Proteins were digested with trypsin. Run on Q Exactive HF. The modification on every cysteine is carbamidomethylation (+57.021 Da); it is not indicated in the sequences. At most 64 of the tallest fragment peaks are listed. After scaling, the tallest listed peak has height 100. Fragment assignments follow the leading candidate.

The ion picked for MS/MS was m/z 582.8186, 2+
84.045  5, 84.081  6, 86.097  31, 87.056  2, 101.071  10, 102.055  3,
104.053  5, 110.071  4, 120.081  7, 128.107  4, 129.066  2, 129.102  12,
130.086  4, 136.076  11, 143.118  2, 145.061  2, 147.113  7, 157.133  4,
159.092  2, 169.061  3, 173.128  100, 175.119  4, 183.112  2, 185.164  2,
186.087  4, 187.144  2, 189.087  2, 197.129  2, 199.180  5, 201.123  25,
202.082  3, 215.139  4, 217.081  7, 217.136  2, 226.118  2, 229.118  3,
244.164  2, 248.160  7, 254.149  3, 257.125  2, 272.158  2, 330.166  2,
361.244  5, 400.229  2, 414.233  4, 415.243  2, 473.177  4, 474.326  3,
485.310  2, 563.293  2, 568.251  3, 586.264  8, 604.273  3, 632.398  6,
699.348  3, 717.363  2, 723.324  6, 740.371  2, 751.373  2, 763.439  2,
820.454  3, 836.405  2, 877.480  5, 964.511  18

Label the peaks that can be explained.
147.113	y1
248.160	y2
361.244	y3
474.326	y4
632.398	y6
763.439	y7
820.454	y8
877.480	y9
964.511	y10
201.123	b2
129.102	y1-H2O
130.086	y1-NH3
183.112	b2-H2O
173.128	a2
145.061	int. SG
187.144	int. TL-CO
197.129	int. TL-H2O
202.082	int. SGG
215.139	int. TL
254.149	int. GTL-H2O
272.158	int. GTL
84.081	immonium K-NH3
86.097	immonium L/I
104.053	immonium M

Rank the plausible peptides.
TVSGGMGTLITK (very strong)

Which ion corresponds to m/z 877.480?
The ion y9 accounts for m/z 877.480: the last 9 residues (GGMGTLITK), charge 1+.